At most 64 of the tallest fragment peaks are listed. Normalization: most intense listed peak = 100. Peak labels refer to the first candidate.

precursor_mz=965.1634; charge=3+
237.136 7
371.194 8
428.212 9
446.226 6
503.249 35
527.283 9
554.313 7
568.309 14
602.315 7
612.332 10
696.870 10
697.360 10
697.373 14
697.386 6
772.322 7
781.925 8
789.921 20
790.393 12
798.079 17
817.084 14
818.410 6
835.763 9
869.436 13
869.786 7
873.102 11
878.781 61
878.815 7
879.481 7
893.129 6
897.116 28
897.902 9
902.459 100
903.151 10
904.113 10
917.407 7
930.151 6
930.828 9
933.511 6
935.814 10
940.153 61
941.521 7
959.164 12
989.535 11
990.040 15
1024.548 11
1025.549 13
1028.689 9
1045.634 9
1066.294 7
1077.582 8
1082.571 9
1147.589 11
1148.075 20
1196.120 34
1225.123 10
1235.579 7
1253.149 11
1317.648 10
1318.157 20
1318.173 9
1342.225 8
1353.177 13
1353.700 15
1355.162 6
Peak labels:
503.249 → y_5
835.763 → y_21³⁺
1082.571 → b_17²⁺
1196.120 → b_19²⁺
1253.149 → b_20²⁺
1317.648 → b_21²⁺
1353.177 → b_22²⁺
371.194 → y_4-H2O
959.164 → prec-H2O³⁺
1318.157 → b_21²⁺ isotope
Best candidate: LM(+15.99)KYTNLVTGWQYRFFVLNNEAGL
Probability correct: 55%
Next best: LMKYTNLVTGW(+15.99)QYRFFVLNNEAGL - 5%

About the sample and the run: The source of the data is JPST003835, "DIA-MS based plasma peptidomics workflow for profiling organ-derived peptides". The sample was sourced from Mus musculus. The sample: material: liver; extract: endogenous peptide extract. No protease digestion was performed before the peptides were measured. What were the spectra measured on? timsTOF HT.